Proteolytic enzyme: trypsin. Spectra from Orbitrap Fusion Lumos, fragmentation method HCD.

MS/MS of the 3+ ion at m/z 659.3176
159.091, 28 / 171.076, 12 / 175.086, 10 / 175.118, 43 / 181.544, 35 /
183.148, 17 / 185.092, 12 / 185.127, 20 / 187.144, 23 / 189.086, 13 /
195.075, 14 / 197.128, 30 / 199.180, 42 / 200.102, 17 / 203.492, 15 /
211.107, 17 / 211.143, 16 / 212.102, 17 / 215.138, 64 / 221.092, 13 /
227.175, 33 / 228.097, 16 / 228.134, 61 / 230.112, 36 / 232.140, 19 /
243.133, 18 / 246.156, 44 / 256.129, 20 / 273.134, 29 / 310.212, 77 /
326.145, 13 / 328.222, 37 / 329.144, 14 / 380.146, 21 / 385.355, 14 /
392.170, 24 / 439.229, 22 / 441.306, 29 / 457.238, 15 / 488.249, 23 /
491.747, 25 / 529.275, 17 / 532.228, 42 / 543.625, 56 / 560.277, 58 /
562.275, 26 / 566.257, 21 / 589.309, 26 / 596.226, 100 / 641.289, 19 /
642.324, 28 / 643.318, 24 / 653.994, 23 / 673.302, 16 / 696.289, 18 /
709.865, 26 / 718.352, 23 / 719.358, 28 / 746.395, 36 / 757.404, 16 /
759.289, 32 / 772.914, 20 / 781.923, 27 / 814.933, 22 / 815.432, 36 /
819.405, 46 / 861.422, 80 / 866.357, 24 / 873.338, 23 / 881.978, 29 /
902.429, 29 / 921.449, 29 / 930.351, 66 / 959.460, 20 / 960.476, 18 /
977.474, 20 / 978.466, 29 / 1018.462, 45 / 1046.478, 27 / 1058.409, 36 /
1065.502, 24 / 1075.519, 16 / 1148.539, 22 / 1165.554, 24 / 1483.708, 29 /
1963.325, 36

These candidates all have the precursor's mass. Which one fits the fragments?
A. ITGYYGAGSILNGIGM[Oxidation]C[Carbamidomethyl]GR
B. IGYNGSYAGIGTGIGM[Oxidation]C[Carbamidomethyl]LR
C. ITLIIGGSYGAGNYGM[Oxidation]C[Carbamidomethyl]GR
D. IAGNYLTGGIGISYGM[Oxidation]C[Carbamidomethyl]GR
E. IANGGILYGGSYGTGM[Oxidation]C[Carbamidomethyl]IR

C (ITLIIGGSYGAGNYGM[Oxidation]C[Carbamidomethyl]GR).

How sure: very strong, 99%
Assigned peaks:
y5	596.226
b3-H2O	310.212
y8	930.351
b2	215.138
int IGG	228.134
y1	175.118
y5-CH4SO	532.228
b3	328.222
y10	1058.409
y6	759.289
b2-H2O	197.128
b4	441.306
y3	392.170
y8-CH4SO	866.357
a2	187.144
y7	873.338
y6²⁺	380.146
y2	232.140